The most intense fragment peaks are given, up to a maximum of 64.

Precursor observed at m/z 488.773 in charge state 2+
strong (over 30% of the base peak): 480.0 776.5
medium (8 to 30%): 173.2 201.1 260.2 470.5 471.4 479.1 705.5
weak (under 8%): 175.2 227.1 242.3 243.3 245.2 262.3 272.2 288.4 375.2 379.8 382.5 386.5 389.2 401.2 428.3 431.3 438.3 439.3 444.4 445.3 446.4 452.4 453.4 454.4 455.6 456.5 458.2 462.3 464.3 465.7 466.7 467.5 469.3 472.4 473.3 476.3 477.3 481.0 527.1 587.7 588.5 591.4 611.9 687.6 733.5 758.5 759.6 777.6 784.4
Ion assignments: 175.2 (y1 +R), 288.4 (y2 +I), 389.2 (y3 +T), 591.4 (y5 +TT), 705.5 (y6 +N), 776.5 (y7 +A), 201.1 (b2 +TV), 272.2 (b3 +A), 758.5 (y7-H2O), 379.8 (y7-H2O++), 469.3 (b5-H2O), 173.2 (a2), 480.0 (precursor-H2O++), 777.6 (y7 iso1)
Peptide matches:
1. TVANTTTIR: 0.99
Modifications: none; Formula: C40H73N13O15; Bonds covered: 6 of 8; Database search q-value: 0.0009; Neutral mass: 975.531 Da; Order taken from the database: T1-V2

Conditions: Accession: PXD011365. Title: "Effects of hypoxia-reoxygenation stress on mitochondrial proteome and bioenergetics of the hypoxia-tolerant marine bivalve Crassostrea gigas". This one is from Magallana gigas. Sample conditions: material: gill mitochondria. Digested with trypsin. How were the ions fragmented? By CID. Low-resolution MS/MS; allow 0.5 m/z on fragment masses.